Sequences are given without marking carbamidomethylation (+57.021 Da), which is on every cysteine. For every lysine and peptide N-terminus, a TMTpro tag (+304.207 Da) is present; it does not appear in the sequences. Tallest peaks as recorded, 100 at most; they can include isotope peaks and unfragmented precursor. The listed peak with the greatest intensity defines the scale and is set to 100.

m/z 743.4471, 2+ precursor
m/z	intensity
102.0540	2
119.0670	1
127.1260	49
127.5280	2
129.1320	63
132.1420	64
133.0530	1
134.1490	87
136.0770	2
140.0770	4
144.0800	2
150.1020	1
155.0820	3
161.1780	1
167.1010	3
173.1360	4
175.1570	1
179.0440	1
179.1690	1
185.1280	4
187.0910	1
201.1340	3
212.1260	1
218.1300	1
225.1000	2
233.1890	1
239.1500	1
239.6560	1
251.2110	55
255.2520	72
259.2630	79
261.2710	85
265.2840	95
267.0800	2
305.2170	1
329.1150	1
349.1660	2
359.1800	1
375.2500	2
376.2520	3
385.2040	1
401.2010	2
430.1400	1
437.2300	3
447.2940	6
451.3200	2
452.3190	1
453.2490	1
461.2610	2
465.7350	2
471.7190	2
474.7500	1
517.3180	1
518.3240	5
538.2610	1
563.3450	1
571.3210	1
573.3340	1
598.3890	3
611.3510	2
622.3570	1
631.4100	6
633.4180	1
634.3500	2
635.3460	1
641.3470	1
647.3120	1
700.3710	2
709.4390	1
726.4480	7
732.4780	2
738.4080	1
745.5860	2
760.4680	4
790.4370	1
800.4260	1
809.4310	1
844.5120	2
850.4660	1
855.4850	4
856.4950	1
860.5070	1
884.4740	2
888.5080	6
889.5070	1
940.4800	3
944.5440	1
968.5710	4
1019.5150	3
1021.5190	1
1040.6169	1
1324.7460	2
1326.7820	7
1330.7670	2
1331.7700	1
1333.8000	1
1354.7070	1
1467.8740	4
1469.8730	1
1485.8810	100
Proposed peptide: AAALEQFK
Confidence in the match: good
Molecular formula: C56[13C]14H114N12[15N]4O18
Calculated monoisotopic mass: 1484.8848 Da
Error: -3.5 ppm
Share of listed intensity explained: 34%
Backbone bonds with an ion: 7 of 7
Neutral mass: 1484.880 Da
Order not shown by the fragments: none
Assigned peaks: 451.3200: y(1) +K | 598.3890: y(2) +F | 726.4480: y(3) +Q | 855.4850: y(4) +E | 968.5710: y(5) +L | 376.2520: b(1) +A | 447.2940: b(2) +A | 518.3240: b(3) +A | 631.4100: b(4) +L | 888.5080: b(6) +EQ | 102.0540: Imm-E | 305.2170: cleaved tag | 127.1260: reporter | 129.1320: reporter | 132.1420: reporter | 134.1490: reporter | 452.3190: y(1) isotope | 856.4950: y(4) isotope | 889.5070: b(6) isotope

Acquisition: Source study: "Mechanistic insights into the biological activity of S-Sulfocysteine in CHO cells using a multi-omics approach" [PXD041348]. This sample is of Cricetulus griseus origin. Sample conditions: run type: fraction series; strain: CHO-K1 GS; material: cells; extract: tryptic peptides, high pH reversed-phase fraction; fraction: fraction 3. The enzyme used for digestion was trypsin. Mass spectrometer used: timsTOF Pro.